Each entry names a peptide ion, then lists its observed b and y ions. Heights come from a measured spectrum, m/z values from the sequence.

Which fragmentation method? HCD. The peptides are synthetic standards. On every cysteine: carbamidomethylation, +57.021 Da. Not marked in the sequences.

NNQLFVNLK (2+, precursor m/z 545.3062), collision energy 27
147.113 <17> = y1
229.093 <39> = b2
260.197 <15> = y2
357.152 <38> = b3
374.240 <31> = y3
470.236 <13> = b4
473.308 <49> = y4
488.285 <14> = y8^2
620.377 <91> = y5
733.461 <100> = y6
861.519 <55> = y7
975.562 <12> = y8

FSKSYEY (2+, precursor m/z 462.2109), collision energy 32
182.081 <100> = y1
235.108 <7> = b2
311.124 <4> = y2
363.203 <5> = b3
371.674 <2> = b6^2
450.235 <10> = b4
613.298 <9> = b5
689.314 <14> = y5
742.341 <9> = b6
776.346 <26> = y6

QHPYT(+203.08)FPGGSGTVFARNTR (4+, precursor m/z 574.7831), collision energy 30
175.119 <3> = y1
266.125 <33> = b2
363.178 <2> = b3
440.565 <37> = y13^3
511.281 <2> = y9^2
554.797 <2> = y10^2
583.307 <8> = y11^2
611.818 <29> = y12^2
617.348 <2> = y5
660.344 <100> = y13^2
733.879 <30> = y14^2
964.532 <2> = y8

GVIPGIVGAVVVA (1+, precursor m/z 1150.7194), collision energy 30
157.097 <1> = b2
270.181 <12> = b3
367.234 <96> = b4
424.255 <59> = b5
537.340 <37> = b6
614.387 <4> = y7
636.408 <32> = b7
693.429 <100> = b8
764.466 <51> = b9
863.535 <62> = b10
881.545 <30> = y10
962.603 <26> = b11
1061.672 <4> = b12

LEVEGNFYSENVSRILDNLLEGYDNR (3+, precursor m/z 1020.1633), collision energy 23
175.119 <39> = y1
243.134 <83> = b2
289.162 <24> = y2
342.202 <37> = b3
471.245 <20> = b4
624.274 <24> = y5
642.309 <20> = b6
753.316 <37> = y6
839.431 <29> = y14^2
866.400 <29> = y7
869.426 <20> = b15^2
945.987 <17> = y16^2
952.441 <32> = b8
979.484 <27> = y8
983.481 <32> = b17^2
1010.508 <32> = y17^2
1054.024 <71> = y18^2
1093.527 <46> = y9
1135.556 <68> = y19^2
1153.587 <20> = b20^2
1208.554 <20> = y10
1209.090 <54> = y20^2
1266.112 <24> = y21^2
1294.622 <100> = y22^2
1359.144 <71> = y23^2
1408.678 <73> = y24^2